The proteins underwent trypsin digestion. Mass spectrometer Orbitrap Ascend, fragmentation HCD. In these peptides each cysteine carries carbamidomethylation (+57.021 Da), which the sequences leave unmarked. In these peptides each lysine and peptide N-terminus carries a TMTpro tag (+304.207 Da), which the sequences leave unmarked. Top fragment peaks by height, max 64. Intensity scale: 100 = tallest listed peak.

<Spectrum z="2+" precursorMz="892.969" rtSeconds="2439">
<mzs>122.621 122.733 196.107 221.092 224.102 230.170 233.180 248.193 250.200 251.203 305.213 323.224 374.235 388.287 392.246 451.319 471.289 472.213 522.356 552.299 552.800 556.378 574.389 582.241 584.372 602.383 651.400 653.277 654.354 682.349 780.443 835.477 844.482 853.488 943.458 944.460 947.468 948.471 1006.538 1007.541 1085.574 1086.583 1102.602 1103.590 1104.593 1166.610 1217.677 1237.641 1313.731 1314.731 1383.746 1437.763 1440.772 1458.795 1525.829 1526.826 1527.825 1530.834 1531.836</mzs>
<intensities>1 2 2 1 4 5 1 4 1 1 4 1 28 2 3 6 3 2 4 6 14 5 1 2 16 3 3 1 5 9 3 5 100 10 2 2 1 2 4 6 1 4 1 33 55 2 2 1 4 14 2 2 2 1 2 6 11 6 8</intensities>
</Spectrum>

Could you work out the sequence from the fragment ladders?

The neutral mass calculated from the precursor m/z 892.969 and charge 2+ is 1783.923 Da.

y series | from C-terminus | start H2O + H+ (19.018):
y1 451.319: +432.301 = K(+304.21)
y2 522.356: +71.037 = A
y3 651.400: +129.044 = E
y4 780.443: +129.043 = E
y6 1006.538: +226.095 = a gap that fits E + P (order open)
y7 1103.590: +97.052 = P
y9 1313.731: +210.141 = a gap that fits L/I + P (order open)
From the last y ion to the whole peptide (MH+): 471.20 = S(+79.97) with the terminal +304.21

Stepping through the b ions from the N-terminus, beginning from a proton (1.007):
b1 472.213: +471.206 = S(+79.97) with the terminal +304.21
b3 682.349: +210.136 = a gap that fits L/I + P (order open)

Partial sequence: S[+79.9663]{210.136}P{226.095}EEAK.

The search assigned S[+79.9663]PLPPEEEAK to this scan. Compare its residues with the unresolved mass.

The gap of 210.136 is PL, calculated 210.137.
The gap of 226.095 is PE, calculated 226.095.
Its calculated mass is 1783.925 Da, and the precursor gives 1783.923.

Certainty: 0.99
Annotated peaks: y1 at 451.319 | y2 at 522.356 | y3 at 651.400 | y4 at 780.443 | y6 at 1006.538 | y7 at 1103.590 | y7^2 at 552.299 | y9 at 1313.731 | b1 at 472.213 | b3 at 682.349 | y7-H2O at 1085.574 | b2-H3PO4 at 471.289 | b3-H3PO4 at 584.372 | a3 at 654.354 | internal PPEEE at 582.241 | internal PPEEEA at 653.277 | whole tag at 305.213